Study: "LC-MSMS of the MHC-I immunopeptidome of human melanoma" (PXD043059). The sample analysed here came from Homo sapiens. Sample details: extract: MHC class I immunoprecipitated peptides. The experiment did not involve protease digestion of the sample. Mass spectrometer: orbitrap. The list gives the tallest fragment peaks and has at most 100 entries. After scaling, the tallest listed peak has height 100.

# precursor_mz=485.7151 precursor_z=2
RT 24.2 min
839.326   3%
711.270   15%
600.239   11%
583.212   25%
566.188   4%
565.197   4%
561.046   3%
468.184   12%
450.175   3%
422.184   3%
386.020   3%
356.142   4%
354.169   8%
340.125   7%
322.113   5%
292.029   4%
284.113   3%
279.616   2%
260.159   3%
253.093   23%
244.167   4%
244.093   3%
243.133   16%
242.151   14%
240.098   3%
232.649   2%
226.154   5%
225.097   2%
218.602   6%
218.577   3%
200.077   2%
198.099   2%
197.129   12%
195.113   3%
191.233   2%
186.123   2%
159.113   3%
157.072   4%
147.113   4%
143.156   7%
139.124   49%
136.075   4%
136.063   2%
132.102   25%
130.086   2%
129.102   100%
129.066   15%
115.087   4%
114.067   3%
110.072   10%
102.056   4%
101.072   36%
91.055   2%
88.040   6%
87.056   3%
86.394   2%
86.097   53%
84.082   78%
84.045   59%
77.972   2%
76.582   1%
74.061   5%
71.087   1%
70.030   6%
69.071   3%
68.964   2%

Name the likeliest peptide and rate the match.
{"DHSQDQQI": "very strong, 99%"}

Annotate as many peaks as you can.
84.05 imm Q-NH3, 86.10 imm L/I, 101.07 imm Q, 132.10 y1, 583.21 b5, 253.09 b2, 243.13 y2-NH3, 711.27 b6, 242.15 y2-H2O, 468.18 b4, 110.07 imm H, 340.13 b3, 88.04 a1, 322.11 b3-H2O, 565.20 b5-H2O, 566.19 b5-NH3, 356.14 b6++, 839.33 b7, 260.16 y2, 450.18 b4-H2O, 225.10 a2